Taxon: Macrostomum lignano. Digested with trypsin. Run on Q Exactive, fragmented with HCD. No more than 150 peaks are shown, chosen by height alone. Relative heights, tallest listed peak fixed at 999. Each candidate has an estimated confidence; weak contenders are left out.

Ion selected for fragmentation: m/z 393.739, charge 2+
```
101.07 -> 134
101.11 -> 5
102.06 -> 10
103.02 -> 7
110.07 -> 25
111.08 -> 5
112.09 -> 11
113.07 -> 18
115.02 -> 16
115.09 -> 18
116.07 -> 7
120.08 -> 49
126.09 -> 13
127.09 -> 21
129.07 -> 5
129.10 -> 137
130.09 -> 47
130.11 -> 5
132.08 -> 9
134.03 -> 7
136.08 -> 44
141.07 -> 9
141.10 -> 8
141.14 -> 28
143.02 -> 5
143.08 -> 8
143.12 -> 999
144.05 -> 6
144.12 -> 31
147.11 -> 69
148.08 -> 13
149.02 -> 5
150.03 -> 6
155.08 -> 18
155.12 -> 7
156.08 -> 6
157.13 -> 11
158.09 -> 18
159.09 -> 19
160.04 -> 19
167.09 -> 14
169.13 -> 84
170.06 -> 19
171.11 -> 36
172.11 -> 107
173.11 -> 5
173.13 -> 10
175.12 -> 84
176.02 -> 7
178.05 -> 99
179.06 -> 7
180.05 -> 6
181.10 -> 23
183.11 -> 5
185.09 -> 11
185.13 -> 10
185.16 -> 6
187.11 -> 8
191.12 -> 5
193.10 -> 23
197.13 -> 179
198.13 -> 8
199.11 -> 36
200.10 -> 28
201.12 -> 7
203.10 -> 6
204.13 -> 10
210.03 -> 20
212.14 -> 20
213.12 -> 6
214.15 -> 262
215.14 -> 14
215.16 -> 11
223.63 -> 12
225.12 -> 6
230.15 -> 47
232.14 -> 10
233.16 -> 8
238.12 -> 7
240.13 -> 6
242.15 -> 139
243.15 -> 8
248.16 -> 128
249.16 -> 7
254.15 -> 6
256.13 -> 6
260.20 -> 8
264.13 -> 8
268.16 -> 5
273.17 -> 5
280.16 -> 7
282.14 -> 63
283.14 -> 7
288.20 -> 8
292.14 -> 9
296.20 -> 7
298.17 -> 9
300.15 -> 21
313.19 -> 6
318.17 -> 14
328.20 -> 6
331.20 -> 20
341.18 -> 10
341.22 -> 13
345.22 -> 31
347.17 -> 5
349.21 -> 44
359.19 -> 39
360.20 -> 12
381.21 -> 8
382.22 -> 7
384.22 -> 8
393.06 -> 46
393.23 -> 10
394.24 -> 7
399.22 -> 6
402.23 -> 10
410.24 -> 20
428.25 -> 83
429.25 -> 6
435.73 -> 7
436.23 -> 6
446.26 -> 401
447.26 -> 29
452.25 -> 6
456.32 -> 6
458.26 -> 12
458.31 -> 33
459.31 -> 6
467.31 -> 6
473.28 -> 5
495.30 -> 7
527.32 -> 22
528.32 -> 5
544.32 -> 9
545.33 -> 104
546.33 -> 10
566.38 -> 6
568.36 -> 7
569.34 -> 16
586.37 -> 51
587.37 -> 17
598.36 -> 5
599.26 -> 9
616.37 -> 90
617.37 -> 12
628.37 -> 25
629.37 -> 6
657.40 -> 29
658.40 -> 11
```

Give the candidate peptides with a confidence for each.
1. [Carbamidomethyl]-LAVPTTK (85%)

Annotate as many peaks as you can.
101.11  immonium K
129.10  y1-H2O
130.09  y1-NH3
130.11  y1-H2O M+1
143.12  a1
144.12  a1 M+1
147.11  y1
169.13  internal VP-CO
171.11  b1
181.10  internal PT-H2O
185.09  internal TT-H2O
197.13  internal VP
198.13  internal VP M+1
199.11  internal PT
203.10  internal TT
214.15  a2
215.16  a2 M+1
223.63  y4 2+
230.15  y2-H2O
242.15  b2
243.15  b2 M+1
248.16  y2
249.16  y2 M+1
268.16  internal AVP
273.17  y5 2+
280.16  internal VPT-H2O
282.14  internal PTT-H2O
298.17  internal VPT
300.15  internal PTT
331.20  y3-H2O
341.22  b3
349.21  y3
399.22  internal VPTT
428.25  y4-H2O
429.25  y4-H2O M+1
446.26  y4
447.26  y4 M+1
527.32  y5-H2O
528.32  y5-H2O M+1
545.33  y5
546.33  y5 M+1
598.36  y6-H2O
616.37  y6
617.37  y6 M+1

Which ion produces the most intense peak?
m/z 143.12 is a1: the first residue (L), charge 1+, minus CO.

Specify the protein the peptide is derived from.
VWFD domain-containing protein (A0A1I8H5S9), residues 1378 to 1384 (other genes whose proteins hold it: 3).

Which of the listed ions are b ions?
b1, b2 and b3.